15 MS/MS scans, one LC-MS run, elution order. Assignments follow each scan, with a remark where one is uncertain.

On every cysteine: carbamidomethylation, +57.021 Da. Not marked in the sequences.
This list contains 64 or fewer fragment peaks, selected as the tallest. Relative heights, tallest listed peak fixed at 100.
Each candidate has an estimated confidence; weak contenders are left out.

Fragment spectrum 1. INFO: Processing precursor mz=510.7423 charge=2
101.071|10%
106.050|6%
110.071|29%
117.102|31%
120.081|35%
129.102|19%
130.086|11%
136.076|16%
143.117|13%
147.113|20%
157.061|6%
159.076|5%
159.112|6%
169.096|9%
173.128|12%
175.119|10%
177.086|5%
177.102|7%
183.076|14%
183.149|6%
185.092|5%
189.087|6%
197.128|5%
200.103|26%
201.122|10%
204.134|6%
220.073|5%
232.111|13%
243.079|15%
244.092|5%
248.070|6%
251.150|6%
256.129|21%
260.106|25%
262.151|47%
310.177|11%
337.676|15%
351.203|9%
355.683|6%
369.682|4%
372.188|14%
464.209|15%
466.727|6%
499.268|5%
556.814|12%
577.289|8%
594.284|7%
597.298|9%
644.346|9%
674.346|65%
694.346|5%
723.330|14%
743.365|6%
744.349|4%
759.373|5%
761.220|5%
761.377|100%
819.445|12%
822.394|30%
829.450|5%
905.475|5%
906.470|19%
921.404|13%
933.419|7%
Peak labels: y1 +R (175.12) | y2 +S (262.15) | y4 +SD (464.21) | y5 +I (577.29) | y6 +P (674.35) | y6^2 (337.68) | y7 +S (761.38) | y8 +C (921.40) | b2 +VC (260.11) | y7-18 (743.37) | y7-17 (744.35) | y7-18^2 (372.19) | a2 (232.11)
Proposed sequence: VCSPISDSR
Confidence in the match: high, 99%
Residues the ladder does not order: S6-D7

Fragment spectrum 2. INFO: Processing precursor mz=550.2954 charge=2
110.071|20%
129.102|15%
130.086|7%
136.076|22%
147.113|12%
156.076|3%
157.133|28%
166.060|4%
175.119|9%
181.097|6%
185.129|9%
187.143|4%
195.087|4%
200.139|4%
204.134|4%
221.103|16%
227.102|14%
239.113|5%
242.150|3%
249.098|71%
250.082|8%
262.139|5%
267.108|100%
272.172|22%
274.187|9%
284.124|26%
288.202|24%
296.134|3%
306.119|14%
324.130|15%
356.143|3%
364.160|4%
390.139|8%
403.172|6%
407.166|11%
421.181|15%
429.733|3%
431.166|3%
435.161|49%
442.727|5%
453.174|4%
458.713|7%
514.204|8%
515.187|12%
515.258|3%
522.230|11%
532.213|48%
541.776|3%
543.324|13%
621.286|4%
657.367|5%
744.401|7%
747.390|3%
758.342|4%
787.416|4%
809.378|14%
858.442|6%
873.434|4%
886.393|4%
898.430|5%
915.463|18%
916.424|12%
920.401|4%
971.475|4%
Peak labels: y1 +R (175.12) | y2 +L (288.20) | y5 +PSA (543.32) | y6 +N (657.37) | y7 +S (744.40) | y8 +N (858.44) | y9 +G (915.46) | b2 +AL (185.13) | b3 +G (242.15) | y9-17 (898.43) | a2 (157.13)
Proposed sequence: ALGNSNPSALR
Confidence in the match: high, 99%
Residues the ladder does not order: A1-L2, P7-A9

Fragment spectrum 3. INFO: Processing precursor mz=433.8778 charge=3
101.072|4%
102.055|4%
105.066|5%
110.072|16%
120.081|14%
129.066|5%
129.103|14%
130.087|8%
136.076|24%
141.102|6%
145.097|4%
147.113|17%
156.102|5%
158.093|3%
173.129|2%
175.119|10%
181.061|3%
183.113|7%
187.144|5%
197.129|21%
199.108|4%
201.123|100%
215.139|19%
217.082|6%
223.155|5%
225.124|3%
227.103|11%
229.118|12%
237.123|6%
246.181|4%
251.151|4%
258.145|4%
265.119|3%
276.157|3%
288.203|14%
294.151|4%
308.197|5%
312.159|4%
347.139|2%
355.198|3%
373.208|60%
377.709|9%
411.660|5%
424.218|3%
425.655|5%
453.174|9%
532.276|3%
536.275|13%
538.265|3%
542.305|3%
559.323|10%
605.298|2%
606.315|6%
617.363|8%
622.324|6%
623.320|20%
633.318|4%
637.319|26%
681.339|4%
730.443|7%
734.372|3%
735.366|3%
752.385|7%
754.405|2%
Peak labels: y1 +R (175.12) | y2 +L (288.20) | y4 +ED (532.28) | y5 +T (633.32) | y6 +T (734.37) | b4 (453.17) | y1-17 (158.09) | imm. E (102.06) | imm. H (110.07)
Proposed sequence: HADEITTEDLR
Confidence in the match: fairly high, 85%
Alternatives: another sequence or form, very low, 15%
Residues the ladder does not order: H1-E4, E8-D9

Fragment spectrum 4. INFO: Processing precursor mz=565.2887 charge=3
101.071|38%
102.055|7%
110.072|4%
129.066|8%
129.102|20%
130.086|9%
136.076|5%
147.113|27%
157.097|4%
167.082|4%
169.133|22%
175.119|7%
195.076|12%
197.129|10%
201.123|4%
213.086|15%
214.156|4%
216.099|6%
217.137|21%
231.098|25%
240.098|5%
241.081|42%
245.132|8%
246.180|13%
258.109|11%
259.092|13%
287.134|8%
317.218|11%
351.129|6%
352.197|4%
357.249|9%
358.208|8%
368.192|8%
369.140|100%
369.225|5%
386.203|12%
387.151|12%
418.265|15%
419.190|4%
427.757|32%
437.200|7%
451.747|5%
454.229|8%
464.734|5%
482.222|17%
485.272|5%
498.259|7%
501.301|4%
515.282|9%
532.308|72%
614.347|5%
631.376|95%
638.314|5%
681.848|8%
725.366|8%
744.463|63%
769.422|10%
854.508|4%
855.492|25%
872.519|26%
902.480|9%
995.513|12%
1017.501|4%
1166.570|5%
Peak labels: y1 +K (147.11) | y3 +PN (358.21) | y7 (769.42) | y9 +PE (995.51) | y9^2 (498.26) | y11 +GN (1166.57) | y13^2 +PV (681.85) | y14^2 +S (725.37) | b2 +IM (245.13) | y1-18 (129.10) | y1-17 (130.09) | a2 (217.14) | imm. E (102.06)
Proposed sequence: IMSPVGNPEGPEKPNK
Confidence in the match: fairly high, 85%
Alternatives: another sequence or form, very low, 15%
Residues the ladder does not order: I1-M2, P4-V5, G6-N7, P8-E9, G10-K13, P14-N15

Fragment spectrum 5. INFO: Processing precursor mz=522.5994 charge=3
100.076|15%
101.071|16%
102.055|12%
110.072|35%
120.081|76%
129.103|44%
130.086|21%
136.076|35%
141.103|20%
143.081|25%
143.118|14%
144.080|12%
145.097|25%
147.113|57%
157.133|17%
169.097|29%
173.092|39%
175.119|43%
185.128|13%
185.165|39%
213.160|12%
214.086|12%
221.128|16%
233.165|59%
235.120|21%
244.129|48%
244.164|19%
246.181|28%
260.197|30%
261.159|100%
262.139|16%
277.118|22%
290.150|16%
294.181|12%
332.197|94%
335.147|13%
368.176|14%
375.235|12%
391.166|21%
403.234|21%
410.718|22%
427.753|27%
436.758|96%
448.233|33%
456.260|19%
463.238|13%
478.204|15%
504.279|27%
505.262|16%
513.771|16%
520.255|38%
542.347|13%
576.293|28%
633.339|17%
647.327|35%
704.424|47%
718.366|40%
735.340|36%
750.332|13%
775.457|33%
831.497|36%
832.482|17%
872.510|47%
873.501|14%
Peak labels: y1 +R (175.12) | y2 +C (335.15) | y3 +I (448.23) | y4 +Q (576.29) | y5 +A (647.33) | y6 +A (718.37) | b7 (735.34) | b7^2 (368.18) | imm. Q (101.07) | imm. E (102.06) | imm. H (110.07)
Proposed sequence: SGLPHNEIAAQICR
Confidence in the match: fairly high, 90%
Residues the ladder does not order: S1-E7

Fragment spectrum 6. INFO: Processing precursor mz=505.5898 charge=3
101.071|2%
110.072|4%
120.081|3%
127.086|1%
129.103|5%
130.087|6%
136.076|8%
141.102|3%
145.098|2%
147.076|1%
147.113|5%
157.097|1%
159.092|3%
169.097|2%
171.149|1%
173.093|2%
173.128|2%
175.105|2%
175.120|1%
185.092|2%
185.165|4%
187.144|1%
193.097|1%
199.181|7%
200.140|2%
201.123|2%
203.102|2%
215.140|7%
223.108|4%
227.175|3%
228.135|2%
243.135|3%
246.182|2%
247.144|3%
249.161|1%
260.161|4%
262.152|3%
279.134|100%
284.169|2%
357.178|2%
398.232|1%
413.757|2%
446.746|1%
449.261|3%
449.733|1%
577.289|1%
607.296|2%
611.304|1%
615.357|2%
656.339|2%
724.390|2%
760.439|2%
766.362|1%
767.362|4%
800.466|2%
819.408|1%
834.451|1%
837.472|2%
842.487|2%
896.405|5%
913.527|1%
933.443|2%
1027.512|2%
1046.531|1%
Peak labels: y1 +K (147.11) | y2 +V (246.18) | y5 +SDE (577.29) | y9 (1027.51) | y10^2 +W (607.30) | b2 +TT (203.10) | y1-18 (129.10) | y1-17 (130.09) | b2-18 (185.09) | a2 (175.11) | imm. H (110.07) | imm. W (159.09)
Proposed sequence: TTVWAEHLSDEVK
Confidence in the match: fairly high, 85%
Alternatives: another sequence or form, very low, 15%
Residues the ladder does not order: A5-L8, S9-E11

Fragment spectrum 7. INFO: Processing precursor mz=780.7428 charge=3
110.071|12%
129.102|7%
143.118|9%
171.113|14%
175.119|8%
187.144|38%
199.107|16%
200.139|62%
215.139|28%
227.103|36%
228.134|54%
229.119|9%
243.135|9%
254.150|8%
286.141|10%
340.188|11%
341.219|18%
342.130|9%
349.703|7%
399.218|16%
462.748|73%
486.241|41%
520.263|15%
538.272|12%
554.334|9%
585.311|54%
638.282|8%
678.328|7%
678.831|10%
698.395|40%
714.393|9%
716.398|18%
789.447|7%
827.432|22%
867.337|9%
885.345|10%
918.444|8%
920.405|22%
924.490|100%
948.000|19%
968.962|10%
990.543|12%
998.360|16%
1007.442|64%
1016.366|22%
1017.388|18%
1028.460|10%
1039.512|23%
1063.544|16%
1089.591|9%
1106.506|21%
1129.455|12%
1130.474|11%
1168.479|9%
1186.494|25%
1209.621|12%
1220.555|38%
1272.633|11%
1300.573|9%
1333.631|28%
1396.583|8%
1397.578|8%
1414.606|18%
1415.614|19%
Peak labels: y1 +R (175.12) | y4 +PHE (538.27) | y16^2 (948.00) | y19^2 +SGS (1063.54) | b2 +TL (215.14) | y4-18 (520.26) | a2 (187.14) | imm. H (110.07)
Proposed sequence: TLSGSPANLQVYQAIMKPHER
Confidence in the match: medium, 70%
Alternatives: another sequence or form, very low, 30%

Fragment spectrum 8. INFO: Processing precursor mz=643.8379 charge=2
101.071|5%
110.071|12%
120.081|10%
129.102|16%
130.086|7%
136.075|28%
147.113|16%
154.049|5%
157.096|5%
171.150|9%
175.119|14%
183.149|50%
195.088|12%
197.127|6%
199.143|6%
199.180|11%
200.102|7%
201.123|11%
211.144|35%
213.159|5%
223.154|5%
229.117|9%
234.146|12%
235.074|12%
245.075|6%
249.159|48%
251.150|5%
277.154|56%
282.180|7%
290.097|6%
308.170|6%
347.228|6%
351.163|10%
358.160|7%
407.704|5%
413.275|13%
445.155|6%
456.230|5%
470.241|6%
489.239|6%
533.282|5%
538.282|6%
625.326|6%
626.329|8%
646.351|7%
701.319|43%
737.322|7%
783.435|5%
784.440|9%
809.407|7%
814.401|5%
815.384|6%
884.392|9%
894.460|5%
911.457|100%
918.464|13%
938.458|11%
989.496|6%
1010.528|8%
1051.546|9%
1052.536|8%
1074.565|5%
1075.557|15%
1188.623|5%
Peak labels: y1 +R (175.12) | y4 +ENA (489.24) | y6 +PD (701.32) | y6^2 (351.16) | y7 +L (814.40) | y7^2 (407.70) | y8 +P (911.46) | y8^2 (456.23) | y9 +V (1010.53) | b2 +IY (277.15) | a2 (249.16) | internal PL-28 (183.15) | internal VP (197.13) | internal PL (211.14) | internal DE (245.08) | imm. Y (136.08)
Proposed sequence: IYVPLPDENAR
Confidence in the match: high, 99%
Residues the ladder does not order: I1-Y2, P6-D7, E8-A10

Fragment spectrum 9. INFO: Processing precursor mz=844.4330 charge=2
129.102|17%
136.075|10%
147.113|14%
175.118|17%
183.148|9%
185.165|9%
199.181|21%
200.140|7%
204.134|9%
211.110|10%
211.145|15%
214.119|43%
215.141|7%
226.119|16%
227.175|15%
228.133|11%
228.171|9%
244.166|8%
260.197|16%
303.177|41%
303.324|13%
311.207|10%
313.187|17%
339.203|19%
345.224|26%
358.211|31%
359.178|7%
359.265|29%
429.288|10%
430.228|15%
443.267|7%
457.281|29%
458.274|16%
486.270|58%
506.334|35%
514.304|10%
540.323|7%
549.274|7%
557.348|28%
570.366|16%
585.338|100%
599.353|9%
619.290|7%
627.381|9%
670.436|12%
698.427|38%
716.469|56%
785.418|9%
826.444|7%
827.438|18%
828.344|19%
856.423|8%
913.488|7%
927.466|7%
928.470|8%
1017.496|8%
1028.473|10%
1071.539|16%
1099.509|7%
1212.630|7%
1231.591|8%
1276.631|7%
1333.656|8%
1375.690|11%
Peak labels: y1 +K (147.11) | y2 +G (204.13) | y4 +PE (430.23) | y7 +LQN (785.42) | y8 +Q (913.49) | y10 +SA (1071.54) | b2 +LI (227.18) | y1-18 (129.10) | a2 (199.18)
Proposed sequence: LIENFSAQLQNPEGK
Confidence in the match: fairly high, 85%
Alternatives: another sequence or form, very low, 15%
Residues the ladder does not order: E3-F5, S6-A7, L9-N11, P12-E13

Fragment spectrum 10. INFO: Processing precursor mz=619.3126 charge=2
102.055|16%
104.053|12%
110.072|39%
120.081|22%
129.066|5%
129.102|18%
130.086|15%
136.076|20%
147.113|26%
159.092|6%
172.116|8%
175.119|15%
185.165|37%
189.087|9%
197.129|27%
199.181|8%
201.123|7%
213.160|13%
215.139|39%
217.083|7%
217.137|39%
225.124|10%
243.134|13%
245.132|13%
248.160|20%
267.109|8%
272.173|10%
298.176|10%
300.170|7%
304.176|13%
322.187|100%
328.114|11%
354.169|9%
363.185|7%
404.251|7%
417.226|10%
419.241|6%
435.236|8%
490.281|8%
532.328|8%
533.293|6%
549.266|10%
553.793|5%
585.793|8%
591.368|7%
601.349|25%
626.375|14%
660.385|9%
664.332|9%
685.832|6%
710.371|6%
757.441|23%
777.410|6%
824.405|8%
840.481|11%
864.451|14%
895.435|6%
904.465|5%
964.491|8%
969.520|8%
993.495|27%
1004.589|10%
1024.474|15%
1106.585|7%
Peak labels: y1 +K (147.11) | y4 +SGL (404.25) | y5 +E (533.29) | y6 +M (664.33) | y7 +L (777.41) | y8 +S (864.45) | y9 +E (993.50) | y10 +L (1106.59) | y10^2 (553.79) | b2 +ML (245.13) | y1-18 (129.10) | y1-17 (130.09) | a2 (217.14) | imm. E (102.06) | imm. M (104.05)
Proposed sequence: MLESLMESGLK
Confidence in the match: high, 99%
Residues the ladder does not order: S8-L10

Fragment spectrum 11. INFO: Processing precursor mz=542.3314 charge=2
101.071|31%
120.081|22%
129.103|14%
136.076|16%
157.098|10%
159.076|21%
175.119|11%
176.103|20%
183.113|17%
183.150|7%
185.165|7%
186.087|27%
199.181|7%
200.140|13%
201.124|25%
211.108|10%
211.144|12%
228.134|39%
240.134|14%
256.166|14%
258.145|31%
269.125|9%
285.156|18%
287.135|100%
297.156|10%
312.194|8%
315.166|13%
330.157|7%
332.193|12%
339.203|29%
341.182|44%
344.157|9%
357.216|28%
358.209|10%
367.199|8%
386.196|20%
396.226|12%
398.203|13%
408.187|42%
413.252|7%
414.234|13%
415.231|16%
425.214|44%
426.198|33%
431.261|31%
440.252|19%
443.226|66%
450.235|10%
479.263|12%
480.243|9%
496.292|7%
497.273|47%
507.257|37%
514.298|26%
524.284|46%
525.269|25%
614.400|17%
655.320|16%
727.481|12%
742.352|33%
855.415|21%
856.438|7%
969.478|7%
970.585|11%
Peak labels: y1 +R (175.12) | y5 (614.40) | y6 +L (727.48) | y8 +DQ (970.59) | b2-18 (211.11) | a2 (201.12) | imm. Q (101.07)
Proposed sequence: LDQLNLVLR
Confidence in the match: medium, 65%
Alternatives: another sequence or form, very low, 35%

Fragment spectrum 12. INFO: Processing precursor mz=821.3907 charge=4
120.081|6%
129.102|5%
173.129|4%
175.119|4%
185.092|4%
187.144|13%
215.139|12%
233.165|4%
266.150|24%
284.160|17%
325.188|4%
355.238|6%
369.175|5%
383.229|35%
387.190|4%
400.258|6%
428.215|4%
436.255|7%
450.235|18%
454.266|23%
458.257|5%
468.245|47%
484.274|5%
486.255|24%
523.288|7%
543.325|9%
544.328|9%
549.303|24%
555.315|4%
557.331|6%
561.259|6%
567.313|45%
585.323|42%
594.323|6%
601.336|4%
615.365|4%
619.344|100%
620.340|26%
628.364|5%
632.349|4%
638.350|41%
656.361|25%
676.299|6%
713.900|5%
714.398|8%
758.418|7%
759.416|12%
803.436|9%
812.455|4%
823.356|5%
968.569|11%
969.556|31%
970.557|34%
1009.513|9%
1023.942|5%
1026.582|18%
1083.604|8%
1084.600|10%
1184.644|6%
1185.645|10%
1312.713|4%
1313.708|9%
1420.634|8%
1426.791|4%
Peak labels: y1 +R (175.12) | y5 (561.26) | y6 +D (676.30) | y7 +F (823.36) | y12 (1420.63) | b9 (1009.51) | y17-17^2 (1023.94) | a2 (233.17) | imm. F (120.08)
Proposed sequence: LFNTHPGLEPIQEEEKPEIEEFDAEGER
Confidence in the match: low, 60%
Alternatives: another sequence or form, low, 40%

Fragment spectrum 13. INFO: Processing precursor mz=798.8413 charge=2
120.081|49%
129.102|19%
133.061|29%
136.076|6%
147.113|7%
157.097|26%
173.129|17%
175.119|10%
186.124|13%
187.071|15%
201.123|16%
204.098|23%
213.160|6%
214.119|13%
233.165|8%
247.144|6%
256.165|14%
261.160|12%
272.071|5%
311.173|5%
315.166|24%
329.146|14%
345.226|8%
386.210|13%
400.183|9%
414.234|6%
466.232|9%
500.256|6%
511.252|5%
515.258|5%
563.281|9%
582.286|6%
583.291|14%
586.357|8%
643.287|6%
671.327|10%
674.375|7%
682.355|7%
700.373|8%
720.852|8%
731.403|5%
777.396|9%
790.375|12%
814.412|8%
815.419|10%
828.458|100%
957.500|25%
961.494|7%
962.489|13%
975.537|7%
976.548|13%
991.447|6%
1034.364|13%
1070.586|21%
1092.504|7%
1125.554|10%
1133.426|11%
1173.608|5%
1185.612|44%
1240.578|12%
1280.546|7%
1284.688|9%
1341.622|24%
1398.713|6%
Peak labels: y1 +N (133.06) | y2 +A (204.10) | b10 (1034.36) | b11 +V (1133.43) | y2-17 (187.07) | y10-18 (991.45) | b2-18 (272.07) | imm. F (120.08)
Proposed sequence: ECSNPTCGAGVFLAN
Confidence in the match: medium, 80%
Alternatives: another sequence or form, very low, 20%

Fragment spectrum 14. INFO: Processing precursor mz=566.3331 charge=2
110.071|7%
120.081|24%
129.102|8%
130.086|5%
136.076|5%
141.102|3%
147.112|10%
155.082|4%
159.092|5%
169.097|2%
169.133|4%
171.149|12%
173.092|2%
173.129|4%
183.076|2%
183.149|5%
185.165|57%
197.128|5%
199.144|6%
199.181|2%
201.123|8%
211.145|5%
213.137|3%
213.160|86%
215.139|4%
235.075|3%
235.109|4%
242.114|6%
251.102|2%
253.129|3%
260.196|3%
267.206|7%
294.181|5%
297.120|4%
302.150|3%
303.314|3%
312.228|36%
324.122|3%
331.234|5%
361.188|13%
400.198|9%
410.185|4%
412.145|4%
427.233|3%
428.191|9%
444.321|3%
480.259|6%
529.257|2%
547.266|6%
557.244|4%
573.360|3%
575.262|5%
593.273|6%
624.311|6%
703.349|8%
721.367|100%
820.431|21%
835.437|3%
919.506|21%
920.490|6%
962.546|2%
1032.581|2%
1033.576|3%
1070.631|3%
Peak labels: y1 +K (147.11) | y2 +F (294.18) | y3 +W (480.26) | y5 +GS (624.31) | y6 +P (721.37) | y6^2 (361.19) | y7 +V (820.43) | y8 +V (919.51) | y9 +L (1032.58) | b2 +VL (213.16) | b3 +V (312.23) | y1-18 (129.10) | y1-17 (130.09) | y6-18 (703.35) | a2 (185.17) | internal PG (155.08) | internal VP-28 (169.13) | internal VV-28 (171.15) | internal VP (197.13) | internal VV (199.14) | internal PGS (242.11) | internal PGSW (428.19) | internal PGSWF (575.26) | imm. F (120.08) | imm. W (159.09) | y9+i (1033.58)
Proposed sequence: VLVVPGSWFK
Confidence in the match: high, 99%
Residues the ladder does not order: G6-S7

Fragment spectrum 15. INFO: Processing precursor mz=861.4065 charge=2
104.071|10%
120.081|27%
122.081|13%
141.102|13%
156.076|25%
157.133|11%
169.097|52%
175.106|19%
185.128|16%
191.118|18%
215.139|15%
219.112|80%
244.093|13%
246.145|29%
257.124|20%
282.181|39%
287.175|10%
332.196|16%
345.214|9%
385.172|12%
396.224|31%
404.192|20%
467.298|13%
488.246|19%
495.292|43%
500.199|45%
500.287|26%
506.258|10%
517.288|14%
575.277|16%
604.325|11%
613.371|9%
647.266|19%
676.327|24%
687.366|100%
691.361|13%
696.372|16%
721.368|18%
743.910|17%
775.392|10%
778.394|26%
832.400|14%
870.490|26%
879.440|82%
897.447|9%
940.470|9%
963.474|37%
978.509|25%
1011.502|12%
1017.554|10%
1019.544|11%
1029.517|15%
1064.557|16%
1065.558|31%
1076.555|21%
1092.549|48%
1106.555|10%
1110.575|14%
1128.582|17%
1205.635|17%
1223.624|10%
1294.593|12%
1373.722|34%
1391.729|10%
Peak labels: y1 +H (156.08) | y2 +T (257.12) | y3 +F (404.19) | y6 +GFL (721.37) | y11 (1294.59) | b2 +LA (185.13) | y7-17 (832.40) | a2 (157.13) | imm. F (120.08)
Proposed sequence: LADQCDGLQGFLFTH
Confidence in the match: fairly high, 90%
Residues the ladder does not order: L1-A2, D3-Q4, C5-Q9, G10-L12

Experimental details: Digest: trypsin. How were the ions fragmented? By HCD.